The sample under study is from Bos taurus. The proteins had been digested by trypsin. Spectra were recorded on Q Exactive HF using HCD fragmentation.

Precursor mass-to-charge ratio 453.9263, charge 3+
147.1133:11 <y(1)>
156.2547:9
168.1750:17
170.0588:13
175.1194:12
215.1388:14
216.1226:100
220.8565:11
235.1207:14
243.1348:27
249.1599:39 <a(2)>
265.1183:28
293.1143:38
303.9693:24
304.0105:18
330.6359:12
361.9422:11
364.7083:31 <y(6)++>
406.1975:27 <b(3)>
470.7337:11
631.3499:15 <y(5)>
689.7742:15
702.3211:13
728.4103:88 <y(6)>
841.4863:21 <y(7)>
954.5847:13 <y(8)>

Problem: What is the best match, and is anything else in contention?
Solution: IYELLPHISFK
Assignment confidence: very strong, 98%
Close rivals: none

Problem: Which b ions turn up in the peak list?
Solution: b3.

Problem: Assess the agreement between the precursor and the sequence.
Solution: Compared with the calculated m/z (453.9272), the error amounts to -2.0 ppm.

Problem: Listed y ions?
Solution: y1, y5, y6, y7 and y8.

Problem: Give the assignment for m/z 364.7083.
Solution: mz=364.7083; ion=y(6)++; description=the last 6 residues (PHISFK), charge 2+